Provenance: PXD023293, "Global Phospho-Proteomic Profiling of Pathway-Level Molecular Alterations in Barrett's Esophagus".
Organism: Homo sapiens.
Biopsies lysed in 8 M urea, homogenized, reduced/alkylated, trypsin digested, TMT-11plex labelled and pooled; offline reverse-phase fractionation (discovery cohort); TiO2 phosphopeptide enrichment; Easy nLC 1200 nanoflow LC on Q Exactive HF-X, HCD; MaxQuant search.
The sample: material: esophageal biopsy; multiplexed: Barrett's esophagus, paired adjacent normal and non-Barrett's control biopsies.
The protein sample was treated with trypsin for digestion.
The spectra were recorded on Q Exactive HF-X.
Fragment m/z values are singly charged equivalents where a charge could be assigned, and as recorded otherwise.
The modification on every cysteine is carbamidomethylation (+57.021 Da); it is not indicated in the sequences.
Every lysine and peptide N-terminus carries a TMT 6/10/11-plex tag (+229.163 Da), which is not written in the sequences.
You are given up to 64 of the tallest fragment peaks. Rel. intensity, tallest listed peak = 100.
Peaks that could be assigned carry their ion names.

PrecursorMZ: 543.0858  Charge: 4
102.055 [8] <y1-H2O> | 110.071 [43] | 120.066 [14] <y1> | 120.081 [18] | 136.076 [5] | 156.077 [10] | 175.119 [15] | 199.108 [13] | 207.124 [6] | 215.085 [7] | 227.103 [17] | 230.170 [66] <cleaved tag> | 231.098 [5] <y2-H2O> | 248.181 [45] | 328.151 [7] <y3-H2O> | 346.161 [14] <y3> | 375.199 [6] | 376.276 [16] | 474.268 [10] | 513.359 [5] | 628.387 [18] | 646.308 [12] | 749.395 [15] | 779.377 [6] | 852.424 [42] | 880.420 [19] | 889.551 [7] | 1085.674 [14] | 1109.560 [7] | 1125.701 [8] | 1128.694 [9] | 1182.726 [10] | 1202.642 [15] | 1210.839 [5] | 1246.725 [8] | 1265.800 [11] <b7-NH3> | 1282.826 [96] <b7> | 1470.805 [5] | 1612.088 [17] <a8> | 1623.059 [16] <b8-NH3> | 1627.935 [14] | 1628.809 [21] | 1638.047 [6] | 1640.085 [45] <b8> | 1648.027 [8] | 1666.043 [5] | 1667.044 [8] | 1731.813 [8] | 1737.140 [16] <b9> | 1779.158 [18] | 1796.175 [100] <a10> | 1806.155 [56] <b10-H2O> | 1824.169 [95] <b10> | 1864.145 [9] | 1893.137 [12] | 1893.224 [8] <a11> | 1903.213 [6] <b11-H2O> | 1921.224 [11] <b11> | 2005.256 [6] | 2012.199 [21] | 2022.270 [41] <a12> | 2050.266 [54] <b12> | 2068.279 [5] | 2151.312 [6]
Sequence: IRKPTLDKPSPET, confident
Theoretical neutral mass: 2168.3137 Da; Precursor mass error: +0.2 ppm; Intensity explained: 55%; Bond coverage: 6 of 12; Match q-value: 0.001; Organism: Homo sapiens; Observed mass: 2168.314 Da; Cleavage: one end was not made by the enzyme